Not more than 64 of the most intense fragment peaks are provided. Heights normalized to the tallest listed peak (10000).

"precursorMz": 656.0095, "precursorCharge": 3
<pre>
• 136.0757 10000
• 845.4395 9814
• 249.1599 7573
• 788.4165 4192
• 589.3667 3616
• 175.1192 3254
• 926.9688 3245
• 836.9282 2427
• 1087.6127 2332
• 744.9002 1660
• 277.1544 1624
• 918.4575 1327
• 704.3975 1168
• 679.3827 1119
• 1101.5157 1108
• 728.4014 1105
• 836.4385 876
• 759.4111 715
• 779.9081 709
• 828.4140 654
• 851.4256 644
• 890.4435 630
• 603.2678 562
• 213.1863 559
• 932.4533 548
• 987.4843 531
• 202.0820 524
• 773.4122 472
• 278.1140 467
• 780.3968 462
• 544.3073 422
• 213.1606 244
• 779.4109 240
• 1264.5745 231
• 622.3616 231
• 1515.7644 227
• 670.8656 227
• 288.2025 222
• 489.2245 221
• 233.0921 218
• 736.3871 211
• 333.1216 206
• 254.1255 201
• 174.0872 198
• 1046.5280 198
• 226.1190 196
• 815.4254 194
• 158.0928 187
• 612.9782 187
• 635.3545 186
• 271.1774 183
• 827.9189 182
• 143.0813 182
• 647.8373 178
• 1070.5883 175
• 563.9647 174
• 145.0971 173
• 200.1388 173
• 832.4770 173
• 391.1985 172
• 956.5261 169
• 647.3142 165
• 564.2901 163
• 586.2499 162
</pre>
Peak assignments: 175.12 y1; 288.20 y2; 589.37 y5; 704.40 y6; 1087.61 y10; 544.31 y10^2+; 622.36 y11^2+; 679.38 y12^2+; 744.90 y13^2+; 788.42 y14^2+; 845.44 y15^2+; 563.96 y15^3+; 926.97 y16^2+; 277.15 b2; 391.20 b3; 158.09 y1-17; 271.18 y2-17; 1070.59 y10-17; 670.87 y12-17^2+; 736.39 y13-17^2+; 779.41 y14-18^2+; 779.91 y14-17^2+; 836.44 y15-18^2+; 836.93 y15-17^2+; 918.46 y16-17^2+; 249.16 a2; 174.09 internal-NS-28; 202.08 internal-NS; 278.11 internal-YN; 333.12 internal-NSM; 489.22 internal-SMNR; 136.08 imm. Y
Matches:
#1 LYNSMNRPGTKDSTLIR [99%]
Chemical formula: C83H140N26O27S
Mass error: -1.8 ppm
Bonds covered: 11 of 16
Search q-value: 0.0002
From protein: Annexin (DPMN_098065, A0A9D4R6A9)
Protein positions: 264-280
Taxon: Dreissena polymorpha
Stretches of unproven order: P8-K11, S13-L15

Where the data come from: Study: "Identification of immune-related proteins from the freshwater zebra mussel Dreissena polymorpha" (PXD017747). Sampled organism(s): Dreissena polymorpha. Peptides were generated by digestion with trypsin. Mass spectrometer: Q Exactive HF.